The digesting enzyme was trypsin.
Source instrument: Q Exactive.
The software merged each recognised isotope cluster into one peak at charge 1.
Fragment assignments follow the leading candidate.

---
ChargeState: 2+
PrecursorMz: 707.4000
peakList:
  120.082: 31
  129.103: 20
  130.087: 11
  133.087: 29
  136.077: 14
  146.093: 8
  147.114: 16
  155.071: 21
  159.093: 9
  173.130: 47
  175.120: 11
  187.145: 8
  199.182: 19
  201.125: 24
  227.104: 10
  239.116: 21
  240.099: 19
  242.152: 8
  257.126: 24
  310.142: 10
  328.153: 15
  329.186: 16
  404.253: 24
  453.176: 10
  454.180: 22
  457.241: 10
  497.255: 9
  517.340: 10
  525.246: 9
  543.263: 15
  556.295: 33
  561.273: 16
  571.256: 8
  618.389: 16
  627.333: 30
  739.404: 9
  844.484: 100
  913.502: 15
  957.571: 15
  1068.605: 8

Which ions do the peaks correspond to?
  147.114 y1
  404.253 y4
  517.340 y5
  618.389 y6
  844.484 y8
  957.571 y9
  201.125 b2
  329.186 b3
  457.241 b4
  129.103 y1-H2O
  130.087 y1-NH3
  1068.605 y10-NH3
  173.130 a2
  310.142 internal PET-H2O
  328.153 internal PET

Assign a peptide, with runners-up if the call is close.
{"SLQQLPETIGSLK": "99%"}

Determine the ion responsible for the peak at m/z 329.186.
You are looking at b3 at m/z 329.186, which corresponds to the first 3 residues (SLQ), charge 1+.

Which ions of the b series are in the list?
b2, b3 and b4.

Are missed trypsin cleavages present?
None were missed.